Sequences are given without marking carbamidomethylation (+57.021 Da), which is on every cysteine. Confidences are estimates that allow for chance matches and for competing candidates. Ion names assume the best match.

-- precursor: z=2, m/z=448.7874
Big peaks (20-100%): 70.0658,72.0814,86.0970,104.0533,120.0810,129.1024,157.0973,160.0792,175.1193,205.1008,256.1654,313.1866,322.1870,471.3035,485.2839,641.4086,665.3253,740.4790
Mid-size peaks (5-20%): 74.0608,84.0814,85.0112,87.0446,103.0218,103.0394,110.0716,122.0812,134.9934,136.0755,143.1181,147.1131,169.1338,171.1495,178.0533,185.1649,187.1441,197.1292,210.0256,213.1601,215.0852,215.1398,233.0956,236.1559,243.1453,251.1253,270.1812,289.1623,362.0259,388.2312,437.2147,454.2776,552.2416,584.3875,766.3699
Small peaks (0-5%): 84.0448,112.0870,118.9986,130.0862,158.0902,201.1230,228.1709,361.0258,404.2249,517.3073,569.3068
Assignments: y_1 +R = 175.12 | y_4 +PAK = 471.30 | y_4^2 = 236.16 | y_5 +I = 584.39 | y_6 +G = 641.41 | y_7 +V = 740.48 | b_1 +(+43.01)-L = 157.10 | b_2 +V = 256.17 | b_3 +G = 313.19 | y_1-NH3 = 158.09 | y_4-NH3 = 454.28 | a_1 = 129.10 | a_2 = 228.17 | internal-VGI = 270.18 | imm(P) = 70.07 | imm(V) = 72.08 | imm(K-NH3) = 84.08 | imm(L/I) = 86.10 | imm(R-NH3) = 112.09
Matches:
1) (+43.01)-LVGIPAKR, 85%
2) none of these, 15%
Chemical formula: C40H73N13O10; Theoretical neutral mass: 895.5603 Da; Precursor mass error: -0.1 ppm; Bond coverage: 5 of 7; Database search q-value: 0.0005; Residues the ladder does not order: P5-K7

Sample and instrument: The study's record names Chlamydomonas reinhardtii and Saccharomyces cerevisiae. Experimental condition: material: cell lysate; medium: full medium with 2% glucose; extract: GFP-Trap co-immunoprecipitation, on-bead tryptic digest. The proteins underwent trypsin digestion. Which instrument? Q Exactive HF. Fragment m/z values are singly charged equivalents where a charge could be assigned, and as recorded otherwise.